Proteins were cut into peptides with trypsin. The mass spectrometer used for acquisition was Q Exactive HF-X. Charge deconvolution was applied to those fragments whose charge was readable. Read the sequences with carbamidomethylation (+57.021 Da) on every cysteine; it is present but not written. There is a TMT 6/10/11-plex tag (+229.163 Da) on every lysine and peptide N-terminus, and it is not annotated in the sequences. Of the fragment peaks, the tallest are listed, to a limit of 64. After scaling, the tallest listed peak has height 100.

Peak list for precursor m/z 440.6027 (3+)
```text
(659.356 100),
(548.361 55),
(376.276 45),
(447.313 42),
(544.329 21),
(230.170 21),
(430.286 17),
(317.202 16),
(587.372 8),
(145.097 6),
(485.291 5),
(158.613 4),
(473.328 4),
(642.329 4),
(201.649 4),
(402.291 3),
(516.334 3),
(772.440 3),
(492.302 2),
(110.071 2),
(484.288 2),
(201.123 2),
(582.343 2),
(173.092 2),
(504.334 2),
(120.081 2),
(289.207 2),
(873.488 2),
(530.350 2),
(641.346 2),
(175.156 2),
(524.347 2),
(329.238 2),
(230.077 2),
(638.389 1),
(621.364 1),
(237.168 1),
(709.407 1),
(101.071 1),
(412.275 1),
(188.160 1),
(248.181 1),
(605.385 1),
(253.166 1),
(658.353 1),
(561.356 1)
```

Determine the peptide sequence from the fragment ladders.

Neutral mass 1318.786 Da (precursor m/z 440.6027, 3+).

In the y series, reading runs from the C-terminus and begins at water plus a proton (19.018):
y1 376.276: +357.258 = K(+229.16)
y2 447.313: +71.037 = A
y3 548.361: +101.048 = T
Last y -> MH+ (whole peptide): 771.43 = a gap of unknown composition

b ions, from the N-terminus, starting at a proton (1.007):
b1 317.202: +316.195 = S with the terminal +229.16
b2 430.286: +113.084 = L/I
b3 544.329: +114.043 = N
b4 659.356: +115.027 = D
b5 772.440: +113.084 = L/I
b6 873.488: +101.048 = T
Remaining mass between the last b ion and MH+ - H2O: 428.29 = a gap (could be A + K(+229.16), in either order)

Matched peptide: SLNDITAK. Calculated mass: 1318.786 Da. The ladders do not distinguish L from I.

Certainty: confident, 99%
Marked peaks:
m/z 145.097: int. TA-CO
m/z 173.092: int. TA
m/z 230.077: int. ND
m/z 230.170: cleaved tag
m/z 289.207: a1
m/z 317.202: b1
m/z 376.276: y1
m/z 402.291: a2
m/z 412.275: b2-H2O
m/z 430.286: b2
m/z 447.313: y2
m/z 516.334: a3
m/z 530.350: y3-H2O
m/z 544.329: b3
m/z 548.361: y3
m/z 641.346: b4-H2O
m/z 642.329: b4-NH3
m/z 659.356: b4
m/z 772.440: b5
m/z 873.488: b6